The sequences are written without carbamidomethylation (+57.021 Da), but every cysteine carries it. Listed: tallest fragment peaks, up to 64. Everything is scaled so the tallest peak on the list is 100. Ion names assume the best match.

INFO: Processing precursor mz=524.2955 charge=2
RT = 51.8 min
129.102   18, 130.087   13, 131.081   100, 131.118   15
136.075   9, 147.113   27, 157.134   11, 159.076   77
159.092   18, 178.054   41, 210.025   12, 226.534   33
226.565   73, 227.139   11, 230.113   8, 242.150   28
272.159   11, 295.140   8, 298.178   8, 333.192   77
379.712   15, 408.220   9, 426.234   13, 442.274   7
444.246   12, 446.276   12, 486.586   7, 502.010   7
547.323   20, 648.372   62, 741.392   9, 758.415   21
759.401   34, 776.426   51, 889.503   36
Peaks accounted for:
| m/z | ion |
|---|---|
| 147.11 | y1 |
| 333.19 | y2 |
| 446.28 | y3 |
| 547.32 | y4 |
| 648.37 | y5 |
| 776.43 | y6 |
| 889.50 | y7 |
| 159.08 | b2 |
| 272.16 | b3 |
| 129.10 | y1-18 |
| 130.09 | y1-17 |
| 758.42 | y6-18 |
| 759.40 | y6-17 |
| 379.71 | y6-18^2 |
| 131.08 | a2 |
| 230.11 | int(QT) |
| 242.15 | int(LQ) |
| 444.25 | int(LQTT) |
| 159.09 | imm W |
Proposed peptide: SALQTTIWK
Assignment confidence: 99%
Formula: C48H78N12O14; Calculated mass: 1046.5760 Da; Explained intensity: 70%; Backbone bonds with an ion: 7 of 8; Precursor neutral mass: 1046.576 Da

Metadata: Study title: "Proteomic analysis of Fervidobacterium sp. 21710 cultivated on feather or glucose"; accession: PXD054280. Conditions of this sample: organism: Fervidobacterium sp; strain: DSM 21710; genome: CP126500. Digestion: trypsin. Spectrometer: Orbitrap Exploris 480.